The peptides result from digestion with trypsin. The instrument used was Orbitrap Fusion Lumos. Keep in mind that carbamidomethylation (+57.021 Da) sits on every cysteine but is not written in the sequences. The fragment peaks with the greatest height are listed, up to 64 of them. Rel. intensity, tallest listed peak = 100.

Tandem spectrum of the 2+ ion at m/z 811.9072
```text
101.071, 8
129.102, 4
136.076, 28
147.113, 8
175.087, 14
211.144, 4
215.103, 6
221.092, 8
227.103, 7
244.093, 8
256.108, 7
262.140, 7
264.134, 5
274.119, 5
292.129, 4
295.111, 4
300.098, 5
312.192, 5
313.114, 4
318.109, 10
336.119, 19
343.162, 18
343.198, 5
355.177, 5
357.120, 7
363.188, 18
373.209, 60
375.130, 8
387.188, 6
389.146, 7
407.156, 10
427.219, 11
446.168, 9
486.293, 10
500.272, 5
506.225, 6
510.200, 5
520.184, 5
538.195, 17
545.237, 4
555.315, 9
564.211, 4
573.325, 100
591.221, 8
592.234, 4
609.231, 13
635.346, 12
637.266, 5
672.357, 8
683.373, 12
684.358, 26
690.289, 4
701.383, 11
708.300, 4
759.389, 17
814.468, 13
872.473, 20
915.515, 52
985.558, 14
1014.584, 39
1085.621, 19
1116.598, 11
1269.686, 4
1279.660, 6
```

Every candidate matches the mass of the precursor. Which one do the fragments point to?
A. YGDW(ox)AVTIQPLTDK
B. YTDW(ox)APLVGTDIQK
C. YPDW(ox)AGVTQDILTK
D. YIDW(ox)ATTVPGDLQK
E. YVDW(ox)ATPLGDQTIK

Answer A: YGDW(ox)AVTIQPLTDK.

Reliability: highly likely, 90%
Explained peaks:
573.325	y5
915.515	y8
1014.584	y9
136.076	imm(Y)
684.358	y6-17
1085.621	y10
336.119	b3
363.188	y3
538.195	b4
814.468	y7
609.231	b5
635.346	y11-18(2+)
683.373	y6-18
701.383	y6
427.219	internal-PLTD
318.109	b3-18
446.168	internal-GDW(ox)A
555.315	y5-18
591.221	b5-18
147.113	y1
101.071	imm(Q)
375.130	internal-GDW(ox)
221.092	b2
262.140	y2
389.146	internal-DW(ox)A
274.119	internal-W(ox)A
312.192	internal-PLT
343.198	internal-TIQ
510.200	a4
520.184	b4-18
690.289	b6-18
708.300	b6
1269.686	y11-18
211.144	internal-PL
129.102	y1-18